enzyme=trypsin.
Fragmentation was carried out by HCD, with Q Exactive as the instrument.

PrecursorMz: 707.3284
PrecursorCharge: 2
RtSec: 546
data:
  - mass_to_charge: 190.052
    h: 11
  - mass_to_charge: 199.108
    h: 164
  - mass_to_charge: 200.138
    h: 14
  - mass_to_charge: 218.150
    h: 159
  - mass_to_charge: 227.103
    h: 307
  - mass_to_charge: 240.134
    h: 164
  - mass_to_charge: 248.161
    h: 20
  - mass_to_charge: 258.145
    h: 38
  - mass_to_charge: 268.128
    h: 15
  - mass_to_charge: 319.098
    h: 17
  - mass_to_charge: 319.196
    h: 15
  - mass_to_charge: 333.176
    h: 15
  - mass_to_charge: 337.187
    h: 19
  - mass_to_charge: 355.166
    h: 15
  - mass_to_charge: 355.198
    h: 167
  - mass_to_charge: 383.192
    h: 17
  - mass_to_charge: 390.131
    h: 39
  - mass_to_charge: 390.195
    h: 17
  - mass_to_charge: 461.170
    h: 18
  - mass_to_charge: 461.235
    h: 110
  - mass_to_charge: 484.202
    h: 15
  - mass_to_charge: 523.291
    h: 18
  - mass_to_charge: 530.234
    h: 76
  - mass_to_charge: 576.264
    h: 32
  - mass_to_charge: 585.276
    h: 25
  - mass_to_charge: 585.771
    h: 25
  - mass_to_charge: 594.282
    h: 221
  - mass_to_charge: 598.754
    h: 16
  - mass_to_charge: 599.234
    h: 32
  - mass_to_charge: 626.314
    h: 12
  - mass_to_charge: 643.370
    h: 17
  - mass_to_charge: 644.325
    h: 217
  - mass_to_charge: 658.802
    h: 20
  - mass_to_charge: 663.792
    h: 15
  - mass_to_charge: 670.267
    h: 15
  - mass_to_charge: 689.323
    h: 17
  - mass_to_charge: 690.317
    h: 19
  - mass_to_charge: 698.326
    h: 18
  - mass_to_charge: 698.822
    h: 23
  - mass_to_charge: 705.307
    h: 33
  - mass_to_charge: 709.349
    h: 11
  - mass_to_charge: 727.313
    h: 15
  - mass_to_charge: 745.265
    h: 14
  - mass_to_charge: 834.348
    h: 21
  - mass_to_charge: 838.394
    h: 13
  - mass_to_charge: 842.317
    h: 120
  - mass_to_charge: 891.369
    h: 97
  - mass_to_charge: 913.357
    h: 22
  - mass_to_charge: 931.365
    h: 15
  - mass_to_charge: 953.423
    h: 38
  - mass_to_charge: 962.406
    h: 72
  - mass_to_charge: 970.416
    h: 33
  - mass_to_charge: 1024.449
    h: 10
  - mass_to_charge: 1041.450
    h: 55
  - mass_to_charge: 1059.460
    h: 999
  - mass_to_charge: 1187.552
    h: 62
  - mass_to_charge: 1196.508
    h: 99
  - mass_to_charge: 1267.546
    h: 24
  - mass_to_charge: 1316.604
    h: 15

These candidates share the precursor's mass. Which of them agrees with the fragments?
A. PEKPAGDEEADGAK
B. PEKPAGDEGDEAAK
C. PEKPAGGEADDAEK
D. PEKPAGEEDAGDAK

D
Ion matches (b and y): 20 for A, 16 for B, 13 for C and 25 for D.

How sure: 0.99
Annotation:
m/z 218.150: y2
m/z 333.176: y3
m/z 390.195: y4
m/z 461.235: y5
m/z 576.264: y6
m/z 705.307: y7
m/z 834.348: y8
m/z 891.369: y9
m/z 962.406: y10
m/z 1059.460: y11
m/z 530.234: y11 2+
m/z 1187.552: y12
m/z 594.282: y12 2+
m/z 1316.604: y13
m/z 658.802: y13 2+
m/z 227.103: b2
m/z 355.198: b3
m/z 523.291: b5
m/z 709.349: b7
m/z 838.394: b8
m/z 953.423: b9
m/z 1024.449: b10
m/z 1196.508: b12
m/z 598.754: b12 2+
m/z 1267.546: b13
m/z 200.138: y2-H2O
m/z 1041.450: y11-H2O
m/z 585.276: y12-H2O 2+
m/z 585.771: y12-NH3 2+
m/z 337.187: b3-H2O
m/z 199.108: a2
m/z 698.326: parent-H2O 2+
m/z 698.822: parent-NH3 2+
m/z 240.134: int EK-H2O
m/z 258.145: int EK
m/z 484.202: int PAGEE
m/z 599.234: int PAGEED